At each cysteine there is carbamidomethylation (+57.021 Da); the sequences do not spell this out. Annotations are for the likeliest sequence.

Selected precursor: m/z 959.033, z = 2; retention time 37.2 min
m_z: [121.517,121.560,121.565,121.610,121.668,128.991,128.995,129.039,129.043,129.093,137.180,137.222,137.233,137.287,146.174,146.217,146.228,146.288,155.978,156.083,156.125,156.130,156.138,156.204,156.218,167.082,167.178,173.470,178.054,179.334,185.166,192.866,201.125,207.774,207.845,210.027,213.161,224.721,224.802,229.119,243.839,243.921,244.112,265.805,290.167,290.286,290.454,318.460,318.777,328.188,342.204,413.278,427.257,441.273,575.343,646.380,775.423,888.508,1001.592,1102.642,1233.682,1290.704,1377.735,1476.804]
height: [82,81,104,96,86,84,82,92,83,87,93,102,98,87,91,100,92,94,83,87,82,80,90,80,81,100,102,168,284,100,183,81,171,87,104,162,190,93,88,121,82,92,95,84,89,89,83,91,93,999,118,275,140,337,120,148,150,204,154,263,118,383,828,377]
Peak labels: 575.34 [y5]; 646.38 [y6]; 775.42 [y7]; 888.51 [y8]; 1001.59 [y9]; 1102.64 [y10]; 1233.68 [y11]; 1290.70 [y12]; 1377.74 [y13]; 1476.80 [y14]; 213.16 [b2]; 328.19 [b3]; 441.27 [b4]; 185.17 [a2]; 413.28 [a4]; 201.13 [int LD-CO]; 229.12 [int LD]; 342.20 [int LDI]; 427.26 [int LLEA]
Peptide candidates: {"VLDIVSGMTLLEASELVK": "99%"}
Modifications: none | Calculated mass: 1916.0540 Da | Protein match: Large ribosomal subunit protein bL12 (rplL, Q1Q129) | Species: Kuenenia stuttgartiensis | Measured neutral mass: 1916.051 Da | Order not shown by the fragments: V1-L2, S14-K18

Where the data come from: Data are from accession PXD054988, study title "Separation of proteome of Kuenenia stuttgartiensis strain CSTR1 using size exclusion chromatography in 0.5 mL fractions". Organism of origin: Candidatus Kuenenia stuttgartensis. Conditions of this sample: run type: fraction series; strain: CSTR1; material: cell extract; extract: size exclusion fraction F3 (0.5 mL); fraction: F3. Cleaved with trypsin. Instrument and fragmentation method: Orbitrap Fusion, HCD.